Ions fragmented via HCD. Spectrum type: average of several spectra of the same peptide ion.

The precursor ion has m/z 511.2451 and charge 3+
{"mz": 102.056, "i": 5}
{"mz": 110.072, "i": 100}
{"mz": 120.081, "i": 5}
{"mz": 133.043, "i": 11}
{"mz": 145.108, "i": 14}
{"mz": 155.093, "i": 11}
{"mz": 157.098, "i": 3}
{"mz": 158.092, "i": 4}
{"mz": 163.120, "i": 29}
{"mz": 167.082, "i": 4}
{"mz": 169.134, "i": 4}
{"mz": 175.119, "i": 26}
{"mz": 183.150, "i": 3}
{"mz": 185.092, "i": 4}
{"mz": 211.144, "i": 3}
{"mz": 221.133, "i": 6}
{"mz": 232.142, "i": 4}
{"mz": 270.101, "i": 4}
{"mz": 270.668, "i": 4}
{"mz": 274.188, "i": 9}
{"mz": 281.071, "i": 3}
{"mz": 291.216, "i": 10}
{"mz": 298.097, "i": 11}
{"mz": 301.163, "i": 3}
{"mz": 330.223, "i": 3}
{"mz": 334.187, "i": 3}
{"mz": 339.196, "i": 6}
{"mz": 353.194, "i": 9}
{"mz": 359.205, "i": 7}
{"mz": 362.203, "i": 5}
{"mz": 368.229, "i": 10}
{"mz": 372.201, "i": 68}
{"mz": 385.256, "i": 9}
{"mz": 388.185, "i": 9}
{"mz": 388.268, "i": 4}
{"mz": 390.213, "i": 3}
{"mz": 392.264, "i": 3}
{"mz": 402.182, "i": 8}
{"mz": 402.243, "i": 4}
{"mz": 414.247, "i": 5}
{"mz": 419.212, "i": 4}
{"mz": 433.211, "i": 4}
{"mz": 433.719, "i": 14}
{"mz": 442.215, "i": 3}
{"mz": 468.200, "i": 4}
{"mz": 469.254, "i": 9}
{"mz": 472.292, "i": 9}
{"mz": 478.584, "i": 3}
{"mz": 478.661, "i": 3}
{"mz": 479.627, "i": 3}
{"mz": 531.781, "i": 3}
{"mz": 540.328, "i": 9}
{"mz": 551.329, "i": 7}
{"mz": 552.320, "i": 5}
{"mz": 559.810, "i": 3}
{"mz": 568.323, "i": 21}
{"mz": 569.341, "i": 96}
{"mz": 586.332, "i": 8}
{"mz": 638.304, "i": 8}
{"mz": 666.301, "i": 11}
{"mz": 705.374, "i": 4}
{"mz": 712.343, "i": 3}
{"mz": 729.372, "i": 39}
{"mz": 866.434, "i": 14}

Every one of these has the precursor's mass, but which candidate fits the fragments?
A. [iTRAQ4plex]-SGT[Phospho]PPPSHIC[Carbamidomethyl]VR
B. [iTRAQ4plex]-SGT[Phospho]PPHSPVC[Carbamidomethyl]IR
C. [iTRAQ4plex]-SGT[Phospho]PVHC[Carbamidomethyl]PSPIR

Select C ([iTRAQ4plex]-SGT[Phospho]PVHC[Carbamidomethyl]PSPIR).

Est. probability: 90%
Could also be: [iTRAQ4plex]-S[Phospho]GTPVHC[Carbamidomethyl]PSPIR, 5%
Interpreted peaks, assuming the first:
mz,ion
110.072,H immonium
133.043,C(cam) immonium
145.108,tag ion
157.098,int. PS-CO
158.092,y1-NH3
167.082,int. PS-H2O
175.119,y1
183.150,int. PI-CO
185.092,int. PS
211.144,int. PI
232.142,b1
270.101,int. HC[Carbamidomethyl]-CO
298.097,int. HC[Carbamidomethyl]
334.187,int. PVH
353.194,b6-H3PO4(2+)
368.229,y3-NH3
372.201,b3-H3PO4
385.256,y3
402.182,b6(2+)
433.211,b7-H3PO4(2+)
433.719,y7(2+)
469.254,b4-H3PO4
472.292,y4
478.584,prec-H3PO4(3+)
531.781,y9(2+)
551.329,y5-H2O
552.320,y5-NH3
568.323,b5-H3PO4
569.341,y5
638.304,a5
666.301,b5
705.374,b6-H3PO4
712.343,y6-NH3
729.372,y6
866.434,y7